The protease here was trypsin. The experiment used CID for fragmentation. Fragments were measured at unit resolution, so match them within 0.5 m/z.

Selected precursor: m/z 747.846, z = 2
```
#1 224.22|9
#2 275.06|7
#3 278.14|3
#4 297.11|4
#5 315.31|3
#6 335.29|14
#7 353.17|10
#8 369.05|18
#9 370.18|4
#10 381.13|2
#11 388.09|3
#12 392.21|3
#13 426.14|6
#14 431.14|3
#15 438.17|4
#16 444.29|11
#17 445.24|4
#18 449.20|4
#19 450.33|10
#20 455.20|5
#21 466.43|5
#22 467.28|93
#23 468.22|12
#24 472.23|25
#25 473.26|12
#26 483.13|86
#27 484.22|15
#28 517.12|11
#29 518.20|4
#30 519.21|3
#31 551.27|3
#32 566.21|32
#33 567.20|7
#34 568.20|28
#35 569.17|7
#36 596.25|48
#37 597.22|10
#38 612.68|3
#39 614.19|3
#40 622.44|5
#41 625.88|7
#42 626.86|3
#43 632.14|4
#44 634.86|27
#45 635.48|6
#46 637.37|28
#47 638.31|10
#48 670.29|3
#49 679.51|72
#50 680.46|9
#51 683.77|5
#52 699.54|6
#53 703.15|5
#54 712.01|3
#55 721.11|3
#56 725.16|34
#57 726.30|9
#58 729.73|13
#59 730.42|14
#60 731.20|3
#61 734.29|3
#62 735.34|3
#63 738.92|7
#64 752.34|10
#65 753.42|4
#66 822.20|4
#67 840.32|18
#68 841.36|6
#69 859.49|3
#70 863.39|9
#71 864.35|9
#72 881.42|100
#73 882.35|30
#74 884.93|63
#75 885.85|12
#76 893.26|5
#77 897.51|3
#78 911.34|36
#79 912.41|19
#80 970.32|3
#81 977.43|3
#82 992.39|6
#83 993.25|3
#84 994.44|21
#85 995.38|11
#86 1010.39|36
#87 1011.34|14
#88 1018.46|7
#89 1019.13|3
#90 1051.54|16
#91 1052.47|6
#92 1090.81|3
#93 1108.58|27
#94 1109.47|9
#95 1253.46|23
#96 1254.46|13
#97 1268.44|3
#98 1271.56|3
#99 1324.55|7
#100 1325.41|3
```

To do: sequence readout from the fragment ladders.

Taking the precursor at m/z 747.846 with its charge of 2+, we get a neutral mass of 1493.677 Da.

y ladder as read from the C-terminus, with water plus a proton (19.018) as the base:
y? 224.22: +205.20 = a gap that this step does not resolve
y? 353.17: +128.95 = E
y? 467.28: +114.11 = N
y? 566.21: +98.93 = V
y? 637.37: +71.16 = A
y? 752.34: +114.97 = D
y? 881.42: +129.08 = E
y? 994.44: +113.02 = L/I
y? 1051.54: +57.10 = G
y? 1108.58: +57.04 = G
Step from the last y ion to MH+: 386.10 = a gap that this step does not resolve

Starting from a proton (1.007), the b series reads from the N-terminus:
b? 444.29: +443.28 = a gap that this step does not resolve
b? 614.19: +169.90 = perhaps A + V, or G + L/I (order unknown)
b? 1271.56: +657.37 = a gap that this step does not resolve
Whole peptide (MH+, less water) minus the last b ion: 205.11 = a gap that this step does not resolve

From these steps alone: [386.10]GGLEDAVNE[205.20]. Leu and Ile weigh the same, so both are written L.

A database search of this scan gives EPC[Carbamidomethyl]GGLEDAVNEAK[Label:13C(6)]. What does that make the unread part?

386.10 Da is EPC[Carbamidomethyl], whose residues add up to 386.126.
205.20 Da is AK[Label:13C(6)], whose residues add up to 205.152.
Whole peptide: calculated 1493.676 Da, measured 1493.677.

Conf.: 0.99
Marked peaks:
| m/z | ion |
|---|---|
| 224.22 | y2+ |
| 335.29 | y3-H2O+ |
| 353.17 | y3+ |
| 369.05 | b3-H2O+ |
| 370.18 | b3-H2O+ M+1 |
| 426.14 | b4-H2O+ |
| 444.29 | b4+ |
| 445.24 | b4+ M+1 |
| 449.20 | y4-H2O+ |
| 450.33 | y4-NH3+ |
| 467.28 | y4+ |
| 468.22 | y4+ M+1 |
| 483.13 | b5-H2O+ |
| 484.22 | b5-H2O+ M+1 |
| 566.21 | y5+ |
| 567.20 | y5+ M+1 |
| 596.25 | b6-H2O+ |
| 597.22 | b6-H2O+ M+1 |
| 614.19 | b6+ |
| 634.86 | y12++ |
| 637.37 | y6+ |
| 638.31 | y6+ M+1 |
| 734.29 | y7-H2O+ |
| 735.34 | y7-NH3+ |
| 738.92 | parent-H2O++ |
| 752.34 | y7+ |
| 753.42 | y7+ M+1 |
| 840.32 | b8-H2O+ |
| 841.36 | b8-H2O+ M+1 |
| 863.39 | y8-H2O+ |
| 864.35 | y8-NH3+ |
| 881.42 | y8+ |
| 882.35 | y8+ M+1 |
| 911.34 | b9-H2O+ |
| 912.41 | b9-H2O+ M+1 |
| 977.43 | y9-NH3+ |
| 994.44 | y9+ |
| 995.38 | y9+ M+1 |
| 1010.39 | b10-H2O+ |
| 1011.34 | b10-H2O+ M+1 |
| 1051.54 | y10+ |
| 1052.47 | y10+ M+1 |
| 1108.58 | y11+ |
| 1109.47 | y11+ M+1 |
| 1253.46 | b12-H2O+ |
| 1271.56 | b12+ |
| 1324.55 | b13-H2O+ |
| 1325.41 | b13-H2O+ M+1 |